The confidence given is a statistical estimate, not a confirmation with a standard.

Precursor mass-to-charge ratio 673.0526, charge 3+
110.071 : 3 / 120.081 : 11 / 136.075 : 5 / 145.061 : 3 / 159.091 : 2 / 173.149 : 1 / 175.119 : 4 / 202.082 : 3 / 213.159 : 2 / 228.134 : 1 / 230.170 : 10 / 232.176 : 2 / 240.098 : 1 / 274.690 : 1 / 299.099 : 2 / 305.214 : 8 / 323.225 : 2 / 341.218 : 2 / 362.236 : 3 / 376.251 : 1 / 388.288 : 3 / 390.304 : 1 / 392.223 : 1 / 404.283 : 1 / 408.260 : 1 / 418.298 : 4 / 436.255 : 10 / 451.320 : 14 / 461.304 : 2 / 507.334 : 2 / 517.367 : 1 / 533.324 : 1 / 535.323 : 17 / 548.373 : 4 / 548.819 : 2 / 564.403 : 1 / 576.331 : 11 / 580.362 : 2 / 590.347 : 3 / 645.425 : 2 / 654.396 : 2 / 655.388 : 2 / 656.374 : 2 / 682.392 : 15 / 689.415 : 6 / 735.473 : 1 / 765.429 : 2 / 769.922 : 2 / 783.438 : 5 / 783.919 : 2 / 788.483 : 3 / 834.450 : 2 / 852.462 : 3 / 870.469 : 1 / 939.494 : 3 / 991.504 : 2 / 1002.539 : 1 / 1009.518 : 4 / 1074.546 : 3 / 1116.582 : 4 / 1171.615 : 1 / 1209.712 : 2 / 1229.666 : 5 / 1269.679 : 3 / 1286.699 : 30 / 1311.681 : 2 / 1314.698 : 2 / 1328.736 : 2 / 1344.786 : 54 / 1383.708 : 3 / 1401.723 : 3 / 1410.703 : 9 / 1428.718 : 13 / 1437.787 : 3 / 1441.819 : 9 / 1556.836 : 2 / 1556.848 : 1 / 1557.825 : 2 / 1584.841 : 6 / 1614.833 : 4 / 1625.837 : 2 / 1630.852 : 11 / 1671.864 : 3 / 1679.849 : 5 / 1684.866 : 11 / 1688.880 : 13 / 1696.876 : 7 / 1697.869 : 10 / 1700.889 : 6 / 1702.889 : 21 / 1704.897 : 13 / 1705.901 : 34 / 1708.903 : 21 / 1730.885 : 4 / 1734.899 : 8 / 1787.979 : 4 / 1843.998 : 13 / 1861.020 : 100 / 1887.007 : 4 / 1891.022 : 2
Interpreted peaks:
  305.214 tag ion
  362.236 b1
  451.320 y1
  461.304 b2
  576.331 b3
  580.362 y2
  689.415 b4
  769.922 y11-H2O²⁺
  788.483 b5
  1002.539 y6
  1116.582 y7
  1229.666 y8
  1328.736 y9
  1437.787 b11
  1441.819 y10
  1556.848 y11
Interpretation: [TMTpro]-GVDLVLNSLAEEK[TMTpro] + a sodium ion in place of a proton (+21.982 Da) (site open) (40%) / something else (60%)

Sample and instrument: The sample originates from Mus musculus. Recorded for this sample: material: chondrocytes; extract: total protein (unenriched); fraction: 07. The peptides come from proteins digested with trypsin. Instrument: Orbitrap Fusion Lumos.